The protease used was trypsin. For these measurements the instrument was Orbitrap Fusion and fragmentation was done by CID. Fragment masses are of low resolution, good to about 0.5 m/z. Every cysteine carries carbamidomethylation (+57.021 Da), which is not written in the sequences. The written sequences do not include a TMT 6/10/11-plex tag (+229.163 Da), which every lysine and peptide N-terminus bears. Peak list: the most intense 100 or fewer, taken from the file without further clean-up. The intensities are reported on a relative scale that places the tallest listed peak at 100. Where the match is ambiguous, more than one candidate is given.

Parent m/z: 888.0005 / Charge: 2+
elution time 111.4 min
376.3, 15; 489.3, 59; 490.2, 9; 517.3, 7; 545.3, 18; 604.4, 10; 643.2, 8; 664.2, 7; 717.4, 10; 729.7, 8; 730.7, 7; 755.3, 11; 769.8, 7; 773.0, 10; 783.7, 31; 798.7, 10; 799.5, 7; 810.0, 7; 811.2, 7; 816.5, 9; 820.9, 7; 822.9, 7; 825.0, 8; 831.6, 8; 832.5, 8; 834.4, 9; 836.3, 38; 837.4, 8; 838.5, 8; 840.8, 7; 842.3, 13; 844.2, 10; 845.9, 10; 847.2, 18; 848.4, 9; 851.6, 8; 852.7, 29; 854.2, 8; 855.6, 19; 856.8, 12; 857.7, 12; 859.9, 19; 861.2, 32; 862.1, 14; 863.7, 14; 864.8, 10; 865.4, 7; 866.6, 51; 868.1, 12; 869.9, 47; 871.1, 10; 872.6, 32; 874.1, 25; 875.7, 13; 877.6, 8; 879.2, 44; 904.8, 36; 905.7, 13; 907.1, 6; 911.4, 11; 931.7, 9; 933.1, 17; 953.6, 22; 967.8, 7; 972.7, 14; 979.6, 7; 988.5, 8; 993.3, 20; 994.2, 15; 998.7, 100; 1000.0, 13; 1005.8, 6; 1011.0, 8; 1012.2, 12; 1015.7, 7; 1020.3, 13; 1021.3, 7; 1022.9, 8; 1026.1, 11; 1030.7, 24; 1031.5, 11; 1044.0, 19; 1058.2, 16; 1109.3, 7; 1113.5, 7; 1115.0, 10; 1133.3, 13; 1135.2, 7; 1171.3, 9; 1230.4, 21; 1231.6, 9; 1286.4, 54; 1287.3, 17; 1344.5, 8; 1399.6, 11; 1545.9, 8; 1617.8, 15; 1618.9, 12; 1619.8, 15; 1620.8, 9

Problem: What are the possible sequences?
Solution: SNNPLSSELDLK
Reliability: 0.99
Competing matches: none

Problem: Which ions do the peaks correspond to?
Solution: 489.3 (y2), 490.2 (y2 isotope), 604.4 (y3), 717.4 (y4), 729.7 (y11(2+)), 755.3 (b5), 842.3 (b6), 879.2 (p-H2O(2+)), 933.1 (y6), 1020.3 (y7), 1021.3 (y7 isotope), 1058.2 (b8), 1133.3 (y8), 1171.3 (b9), 1230.4 (y9), 1231.6 (y9 isotope), 1286.4 (b10), 1287.3 (b10 isotope), 1344.5 (y10), 1399.6 (b11)

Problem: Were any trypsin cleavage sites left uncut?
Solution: No missed sites.

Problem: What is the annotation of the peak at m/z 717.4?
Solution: At m/z 717.4 the ion is y4, which denotes the last 4 residues (LDLK), charge 1+.

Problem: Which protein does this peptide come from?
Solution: Teneurin-2 (TENM2, Q9NT68), residues 2462 to 2473.